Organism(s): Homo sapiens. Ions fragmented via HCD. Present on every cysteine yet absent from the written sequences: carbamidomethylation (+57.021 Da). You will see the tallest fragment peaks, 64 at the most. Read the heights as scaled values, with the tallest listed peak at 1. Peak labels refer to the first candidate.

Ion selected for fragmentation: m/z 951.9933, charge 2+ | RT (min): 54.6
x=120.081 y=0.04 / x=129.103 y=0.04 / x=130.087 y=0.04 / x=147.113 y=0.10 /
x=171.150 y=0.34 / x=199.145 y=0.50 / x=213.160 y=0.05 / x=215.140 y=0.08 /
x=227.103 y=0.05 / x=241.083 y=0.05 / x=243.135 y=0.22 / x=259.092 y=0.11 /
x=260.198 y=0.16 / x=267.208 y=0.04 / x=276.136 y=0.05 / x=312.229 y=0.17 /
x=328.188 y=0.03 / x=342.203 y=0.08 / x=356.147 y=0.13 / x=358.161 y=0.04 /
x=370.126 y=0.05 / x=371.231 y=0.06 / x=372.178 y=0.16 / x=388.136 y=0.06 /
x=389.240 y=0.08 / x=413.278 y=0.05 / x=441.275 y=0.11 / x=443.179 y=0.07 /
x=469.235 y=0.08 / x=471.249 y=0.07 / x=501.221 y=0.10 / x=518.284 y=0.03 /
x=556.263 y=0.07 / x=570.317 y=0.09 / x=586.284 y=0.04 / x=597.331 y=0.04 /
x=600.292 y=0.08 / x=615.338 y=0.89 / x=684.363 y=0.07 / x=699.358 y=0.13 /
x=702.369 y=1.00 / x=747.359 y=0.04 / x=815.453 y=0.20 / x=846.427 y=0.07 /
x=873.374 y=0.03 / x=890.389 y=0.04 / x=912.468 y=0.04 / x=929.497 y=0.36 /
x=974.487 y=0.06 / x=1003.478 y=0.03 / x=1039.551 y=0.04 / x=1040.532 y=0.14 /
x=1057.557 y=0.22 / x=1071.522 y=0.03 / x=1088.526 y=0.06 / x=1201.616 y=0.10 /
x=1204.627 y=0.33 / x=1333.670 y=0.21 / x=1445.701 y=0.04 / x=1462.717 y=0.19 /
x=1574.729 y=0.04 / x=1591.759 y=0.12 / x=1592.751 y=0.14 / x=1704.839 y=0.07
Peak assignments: [(147.113, "y1"), (260.198, "y2"), (389.240, "y3"), (518.284, "y4"), (615.338, "y5"), (702.369, "y6"), (815.453, "y7"), (929.497, "y8"), (1057.557, "y9"), (1204.627, "y10"), (1333.670, "y11"), (1462.717, "y12"), (1591.759, "y13"), (1704.839, "y14"), (199.145, "b2"), (312.229, "b3"), (441.275, "b4"), (570.317, "b5"), (699.358, "b6"), (846.427, "b7"), (974.487, "b8"), (1088.526, "b9"), (1201.616, "b10"), (129.103, "y1-H2O"), (130.087, "y1-NH3"), (371.231, "y3-H2O"), (597.331, "y5-H2O"), (684.363, "y6-H2O"), (912.468, "y8-NH3"), (1039.551, "y9-H2O"), (1040.532, "y9-NH3"), (1574.729, "y13-NH3"), (171.150, "a2"), (413.278, "a4"), (213.160, "internal-VL"), (215.140, "internal-LE-CO"), (227.103, "internal-PE"), (241.083, "internal-EE-H2O"), (243.135, "internal-LE"), (259.092, "internal-EE"), (276.136, "internal-FQ"), (342.203, "internal-VLE"), (356.147, "internal-PEE"), (370.126, "internal-EEE-H2O"), (372.178, "internal-LEE"), (388.136, "internal-EEE"), (443.179, "internal-SPEE"), (471.249, "internal-VLEE"), (501.221, "internal-LEEE"), (120.081, "imm. F"), (1592.751, "y13 13C")]
ID: VVLEEEFQNISPEELK
Assignment confidence: 0.99
Runners-up: n/a
Molecular formula: C85H135N19O30; Theoretical neutral mass: 1901.9622 Da; Intensity explained: 93%; Bonds covered: 14 of 15; Organism: Homo sapiens; Neutral mass: 1901.972 Da